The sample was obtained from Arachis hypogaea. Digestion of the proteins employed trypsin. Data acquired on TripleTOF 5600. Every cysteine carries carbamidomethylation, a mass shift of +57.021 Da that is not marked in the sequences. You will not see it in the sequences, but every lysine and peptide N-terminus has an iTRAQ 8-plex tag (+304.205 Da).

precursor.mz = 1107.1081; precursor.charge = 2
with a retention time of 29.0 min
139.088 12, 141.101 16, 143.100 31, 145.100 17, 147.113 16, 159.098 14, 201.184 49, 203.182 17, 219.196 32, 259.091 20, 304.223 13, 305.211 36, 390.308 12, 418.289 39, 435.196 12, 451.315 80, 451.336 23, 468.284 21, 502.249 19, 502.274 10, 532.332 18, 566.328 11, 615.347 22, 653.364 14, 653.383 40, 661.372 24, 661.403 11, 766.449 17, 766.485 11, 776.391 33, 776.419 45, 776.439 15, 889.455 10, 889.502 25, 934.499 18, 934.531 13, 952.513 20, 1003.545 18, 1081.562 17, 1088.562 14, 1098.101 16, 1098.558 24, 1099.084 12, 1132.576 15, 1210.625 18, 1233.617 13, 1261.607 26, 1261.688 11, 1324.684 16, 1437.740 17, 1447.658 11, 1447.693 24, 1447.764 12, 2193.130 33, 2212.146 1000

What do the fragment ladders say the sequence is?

The precursor sits at m/z 1107.1081 with charge 2+, so the neutral mass is 2212.202 Da.

y series, C-terminal residue first, counted from water plus a proton (19.018):
y1 451.315: +432.297 = K(+304.21)
y3 653.383: +202.068 = possibly A + M, or D + S (order not shown)
y4 766.449: +113.066 = L/I
y6 1081.562: +315.113 = possibly E + W (order not shown)
y(n) 1437.740: +356.178 = residues not identified by this step
Intact peptide (MH+) less the final y ion: 775.47 = residues not identified by this step

The b series is read from the N-terminus and starts from a proton (1.007):
b1 418.289: +417.282 = L/I with the terminal +304.21
b2 532.332: +114.043 = N
b3 661.372: +129.040 = E
b5 889.502: +228.130 = possibly D + L/I, or E + V (order not shown)
b6 1003.545: +114.043 = N
b7 1132.576: +129.031 = E
b8 1261.607: +129.031 = E
b9 1447.693: +186.086 = W

Across the two ladders, b 661.372 to the complement of y 1437.740: 115.10 = D
Across the two ladders, b 889.502 to the complement of y 1437.740: 113.03 = L/I

These singly charged ions give only part of the sequence: LNEDLNEEWL{202.068}K. Any L could be I.

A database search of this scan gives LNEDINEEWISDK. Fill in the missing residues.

SD accounts for the 202.068 gap (calc. 202.059).
Calculated mass 2212.147 Da; observed 2212.202 Da.

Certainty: 0.99
Ion assignments: 305.211 tag ion, 390.308 a1, 418.289 b1, 451.315 y1, 532.332 b2, 653.383 y3, 661.372 b3, 766.449 y4, 776.419 b4, 889.502 b5, 934.531 y5-H2O, 1003.545 b6, 1081.562 y6, 1098.558 prec-NH3²⁺, 1132.576 b7, 1210.625 y7, 1233.617 a8, 1261.607 b8, 1324.684 y8, 1437.740 y9, 1447.693 b9